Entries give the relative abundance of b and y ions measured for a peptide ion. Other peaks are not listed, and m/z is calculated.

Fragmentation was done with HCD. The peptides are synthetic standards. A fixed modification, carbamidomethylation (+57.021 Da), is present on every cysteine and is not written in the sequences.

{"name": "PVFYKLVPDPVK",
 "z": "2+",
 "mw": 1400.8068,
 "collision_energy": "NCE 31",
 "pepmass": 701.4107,
 "peak_mz": [147.113,197.128,246.181,343.234,344.197,448.284,458.261,507.260,529.816,530.297,555.314,578.824,603.350,628.358,635.355,652.884,654.382,748.439,767.466,847.508,895.561,1058.625,1059.587,1205.693,1255.708,1304.761],
 "intensity": [0.31,0.59,0.06,1.00,0.37,0.04,0.03,0.13,0.04,0.04,0.54,0.06,0.28,0.02,0.15,0.08,0.20,0.22,0.27,0.32,0.22,0.17,0.24,0.22,0.03,0.02],
 "ion": ["y1","b2","y2","y3","b3","y8^2","y4","b4","y9^2","b9^2","y5","b10^2","y10^2","b11^2","b5","y11^2","y6","b6","y7","b7","y8","y9","b9","y10","b11","y11"]}

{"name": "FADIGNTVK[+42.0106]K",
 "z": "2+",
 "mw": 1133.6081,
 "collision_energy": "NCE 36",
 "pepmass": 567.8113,
 "peak_mz": [147.113,219.113,317.218,334.140,401.245,416.287,504.245,517.334,631.377,688.399,801.483,916.510,987.547],
 "intensity": [0.15,0.55,1.00,0.89,0.01,0.22,0.01,0.15,0.10,0.64,0.19,0.29,0.12],
 "ion": ["y1","b2","y2","b3","y7^2","y3","b5","y4","y5","y6","y7","y8","y9"]}

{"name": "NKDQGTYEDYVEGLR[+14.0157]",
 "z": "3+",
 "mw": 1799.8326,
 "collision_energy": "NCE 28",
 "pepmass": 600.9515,
 "peak_mz": [189.135,243.145,294.179,302.219,358.172,359.240,375.711,468.707,486.231,488.283,526.220,543.252,587.351,607.752,644.300,750.414,807.363,843.902,865.441,936.406,994.484,1051.433,1157.547,1214.496],
 "intensity": [0.09,0.04,0.05,0.02,0.03,0.38,0.03,0.02,0.05,1.00,0.07,0.03,0.70,0.03,0.14,0.26,0.10,0.01,0.39,0.05,0.15,0.35,0.03,0.14],
 "ion": ["y1","b2","y5^2","y2","b3","y3","y6^2","b8^2","b4","y4","b9^2","b5","y5","b10^2","b6","y6","b7","y14^2","y7","b8","y8","b9","y9","b10"]}

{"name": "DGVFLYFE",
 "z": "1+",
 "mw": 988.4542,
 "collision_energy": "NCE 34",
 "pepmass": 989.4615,
 "peak_mz": [148.060,173.056,272.124,295.129,419.193,458.192,532.277,571.276,695.340],
 "intensity": [0.02,0.03,1.00,0.26,0.47,0.04,0.16,0.01,0.02],
 "ion": ["y1","b2","b3","y2","b4","y3","b5","y4","b6"]}